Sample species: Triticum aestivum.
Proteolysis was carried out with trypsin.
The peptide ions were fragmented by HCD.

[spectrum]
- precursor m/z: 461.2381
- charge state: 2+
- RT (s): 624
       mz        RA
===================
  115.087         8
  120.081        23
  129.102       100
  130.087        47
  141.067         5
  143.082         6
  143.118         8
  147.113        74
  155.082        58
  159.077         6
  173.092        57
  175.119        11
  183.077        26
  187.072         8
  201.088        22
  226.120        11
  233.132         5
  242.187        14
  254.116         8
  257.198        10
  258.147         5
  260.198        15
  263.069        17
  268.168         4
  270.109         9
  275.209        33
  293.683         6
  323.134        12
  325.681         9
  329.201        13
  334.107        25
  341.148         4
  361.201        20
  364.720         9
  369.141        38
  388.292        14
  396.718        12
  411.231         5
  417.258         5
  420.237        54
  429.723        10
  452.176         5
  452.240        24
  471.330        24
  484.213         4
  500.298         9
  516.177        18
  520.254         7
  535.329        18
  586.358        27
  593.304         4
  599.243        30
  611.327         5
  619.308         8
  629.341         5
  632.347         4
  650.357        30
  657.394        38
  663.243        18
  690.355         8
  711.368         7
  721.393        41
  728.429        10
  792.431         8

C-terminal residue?
It is lysine (K).

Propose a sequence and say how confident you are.
EAADM[+15.9949]IKK
Reliability: 99%
Next best: none found

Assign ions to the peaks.
115.087 internal AA-CO, 129.102 y(1)-H2O, 130.087 y(1)-NH3, 143.082 internal AA, 147.113 y(1), 159.077 internal AD-CO, 173.092 a(2), 183.077 b(2)-H2O, 187.072 internal AD, 201.088 b(2), 242.187 internal IK, 254.116 b(3)-H2O, 257.198 y(2)-H2O, 263.069 internal DM[+15.9949], 268.168 y(4)^2, 275.209 y(2), 293.683 y(5)-CH4SO^2, 325.681 y(5)^2, 329.201 y(6)-CH4SO^2, 334.107 internal ADM[+15.9949], 361.201 y(6)^2, 364.720 y(7)-CH4SO^2, 369.141 b(4)-H2O, 388.292 y(3), 396.718 y(7)^2, 452.240 prec-H2O^2, 471.330 y(4)-CH4SO, 516.177 b(5)-H2O, 535.329 y(4), 586.358 y(5)-CH4SO, 632.347 y(5)-H2O, 650.357 y(5), 657.394 y(6)-CH4SO, 711.368 b(7)-CH4SO, 721.393 y(6), 728.429 y(7)-CH4SO, 792.431 y(7)

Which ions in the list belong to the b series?
b2.

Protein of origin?
Ribulose bisphosphate carboxylase/oxygenase activase, chloroplastic (CFC21_052578, A0A9R1G912), residues 202 to 209 (shared; other genes: 9).